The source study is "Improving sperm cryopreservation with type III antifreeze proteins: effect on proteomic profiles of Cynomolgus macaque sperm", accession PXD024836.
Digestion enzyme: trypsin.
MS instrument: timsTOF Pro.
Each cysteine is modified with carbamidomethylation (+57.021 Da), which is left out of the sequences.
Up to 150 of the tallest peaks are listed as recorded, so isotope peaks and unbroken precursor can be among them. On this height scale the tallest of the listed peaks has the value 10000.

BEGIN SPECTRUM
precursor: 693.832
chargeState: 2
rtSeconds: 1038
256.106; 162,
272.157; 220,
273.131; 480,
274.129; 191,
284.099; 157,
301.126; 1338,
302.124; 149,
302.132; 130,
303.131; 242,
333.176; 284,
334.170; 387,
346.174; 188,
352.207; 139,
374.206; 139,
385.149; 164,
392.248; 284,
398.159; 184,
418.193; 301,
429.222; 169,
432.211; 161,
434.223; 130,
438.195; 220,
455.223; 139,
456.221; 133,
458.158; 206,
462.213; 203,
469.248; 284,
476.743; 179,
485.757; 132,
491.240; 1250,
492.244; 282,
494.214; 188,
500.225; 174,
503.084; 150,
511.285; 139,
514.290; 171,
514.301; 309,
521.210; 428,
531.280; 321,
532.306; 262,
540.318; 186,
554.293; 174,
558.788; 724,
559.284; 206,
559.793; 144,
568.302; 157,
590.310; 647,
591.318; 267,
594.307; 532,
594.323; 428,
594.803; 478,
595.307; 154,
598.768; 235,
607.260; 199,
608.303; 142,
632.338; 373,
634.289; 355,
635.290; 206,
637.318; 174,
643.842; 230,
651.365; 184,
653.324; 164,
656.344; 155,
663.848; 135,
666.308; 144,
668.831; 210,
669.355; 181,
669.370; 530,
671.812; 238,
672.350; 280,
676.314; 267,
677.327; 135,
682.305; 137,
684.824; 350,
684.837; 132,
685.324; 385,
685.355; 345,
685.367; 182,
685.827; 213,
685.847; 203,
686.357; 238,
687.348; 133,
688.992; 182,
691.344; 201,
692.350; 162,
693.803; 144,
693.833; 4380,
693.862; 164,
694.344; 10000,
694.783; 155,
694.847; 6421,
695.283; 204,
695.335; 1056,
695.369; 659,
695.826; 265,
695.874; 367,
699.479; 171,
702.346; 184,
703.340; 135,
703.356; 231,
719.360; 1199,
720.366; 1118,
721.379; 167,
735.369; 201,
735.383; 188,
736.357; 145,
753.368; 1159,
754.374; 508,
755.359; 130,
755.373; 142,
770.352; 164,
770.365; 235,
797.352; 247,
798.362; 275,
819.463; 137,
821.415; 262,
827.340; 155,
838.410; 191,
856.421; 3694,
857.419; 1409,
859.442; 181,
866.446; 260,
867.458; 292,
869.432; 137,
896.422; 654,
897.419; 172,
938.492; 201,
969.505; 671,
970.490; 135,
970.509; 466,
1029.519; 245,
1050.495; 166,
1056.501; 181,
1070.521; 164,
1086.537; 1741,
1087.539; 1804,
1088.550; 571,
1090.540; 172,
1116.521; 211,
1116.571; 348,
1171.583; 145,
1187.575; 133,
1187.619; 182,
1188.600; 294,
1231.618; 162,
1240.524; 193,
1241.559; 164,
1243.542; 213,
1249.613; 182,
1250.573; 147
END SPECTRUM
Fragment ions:
333.176 y3
434.223 y4
491.240 y5
590.310 y6
753.368 y7
866.446 y8
1029.519 y9
1086.537 y10
1249.613 y11
301.126 b2
521.210 b4
634.289 b5
797.352 b6
896.422 b7
735.369 y7-H2O
736.357 y7-NH3
273.131 a2
684.824 prec-H2O²⁺
685.324 prec-NH3²⁺
693.833 prec²⁺
302.132 b2 M+1
492.244 y5 M+1
591.318 y6 M+1
635.290 b5 M+1
685.827 prec-NH3²⁺ M+1
754.374 y7 M+1
755.373 y7 M+2
897.419 b7 M+1
1087.539 y10 M+1
1088.550 y10 M+2
ID: HYGYIYVGTGEK
Probability: 99%
Chemical formula: C65H91N15O19; Calculated monoisotopic mass: 1385.6616 Da; Matched intensity: 28%; Bonds covered: 9 of 11; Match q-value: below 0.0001; Stretches of unproven order: G10-K12